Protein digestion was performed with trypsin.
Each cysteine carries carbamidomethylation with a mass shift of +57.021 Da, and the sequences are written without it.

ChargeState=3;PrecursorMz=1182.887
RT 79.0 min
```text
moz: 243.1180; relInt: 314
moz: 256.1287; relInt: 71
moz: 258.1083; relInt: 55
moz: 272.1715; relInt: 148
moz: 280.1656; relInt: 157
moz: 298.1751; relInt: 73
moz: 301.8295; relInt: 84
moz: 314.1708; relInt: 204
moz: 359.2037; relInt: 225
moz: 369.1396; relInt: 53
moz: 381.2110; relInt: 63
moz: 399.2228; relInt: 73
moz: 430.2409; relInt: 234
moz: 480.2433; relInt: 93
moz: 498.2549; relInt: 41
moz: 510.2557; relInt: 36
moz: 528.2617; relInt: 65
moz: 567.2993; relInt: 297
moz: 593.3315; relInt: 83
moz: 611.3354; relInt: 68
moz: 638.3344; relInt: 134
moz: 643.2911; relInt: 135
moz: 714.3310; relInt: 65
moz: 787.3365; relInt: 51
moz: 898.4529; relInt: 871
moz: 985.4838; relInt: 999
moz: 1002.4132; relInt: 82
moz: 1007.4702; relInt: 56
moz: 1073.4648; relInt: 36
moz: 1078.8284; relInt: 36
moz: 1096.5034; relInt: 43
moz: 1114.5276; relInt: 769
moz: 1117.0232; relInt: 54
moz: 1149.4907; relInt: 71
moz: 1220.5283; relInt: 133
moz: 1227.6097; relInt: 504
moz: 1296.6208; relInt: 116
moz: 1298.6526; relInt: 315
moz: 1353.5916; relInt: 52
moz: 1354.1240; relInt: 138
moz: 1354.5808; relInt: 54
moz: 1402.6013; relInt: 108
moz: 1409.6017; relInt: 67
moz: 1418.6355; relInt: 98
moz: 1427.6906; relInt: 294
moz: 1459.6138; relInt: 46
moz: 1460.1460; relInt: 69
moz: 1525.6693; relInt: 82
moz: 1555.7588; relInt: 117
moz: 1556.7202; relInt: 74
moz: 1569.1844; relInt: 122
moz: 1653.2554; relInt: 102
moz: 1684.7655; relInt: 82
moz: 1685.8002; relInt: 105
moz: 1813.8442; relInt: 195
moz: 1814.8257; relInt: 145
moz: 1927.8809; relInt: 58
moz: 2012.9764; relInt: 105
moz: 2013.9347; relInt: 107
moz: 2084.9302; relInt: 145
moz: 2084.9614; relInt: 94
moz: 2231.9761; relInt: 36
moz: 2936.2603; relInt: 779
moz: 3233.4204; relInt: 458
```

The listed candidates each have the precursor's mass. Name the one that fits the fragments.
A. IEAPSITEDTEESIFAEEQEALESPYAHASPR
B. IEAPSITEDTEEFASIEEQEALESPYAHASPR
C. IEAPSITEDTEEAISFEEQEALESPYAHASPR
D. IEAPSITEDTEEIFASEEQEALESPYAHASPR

IEAPSITEDTEEFASIEEQEALESPYAHASPR, choice B. Compare the matched b and y ions: 21 for A, 23 for B, 20 for C and 20 for D.

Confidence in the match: 99%
Fragment matches: 272.1715 is y2; 359.2037 is y3; 430.2409 is y4; 567.2993 is y5; 638.3344 is y6; 898.4529 is y8; 985.4838 is y9; 1114.5276 is y10; 1227.6097 is y11; 1298.6526 is y12; 1427.6906 is y13; 1555.7588 is y14; 1684.7655 is y15; 1813.8442 is y16; 2013.9347 is y18; 1007.4702 is y18++; 2084.9614 is y19; 1353.5916 is y24++; 2936.2603 is y26; 3233.4204 is y29; 314.1708 is b3; 498.2549 is b5; 611.3354 is b6; 1096.5034 is y10-H2O; 1409.6017 is y25-NH3++; 1460.1460 is y26-NH3++; 480.2433 is b5-H2O; 593.3315 is b6-H2O; 2231.9761 is b20-NH3; 256.1287 is int(APS); 258.1083 is int(EQ); 280.1656 is int(PSI-H2O); 298.1751 is int(PSI); 399.2228 is int(PSIT); 528.2617 is int(PSITE); 643.2911 is int(PSITED)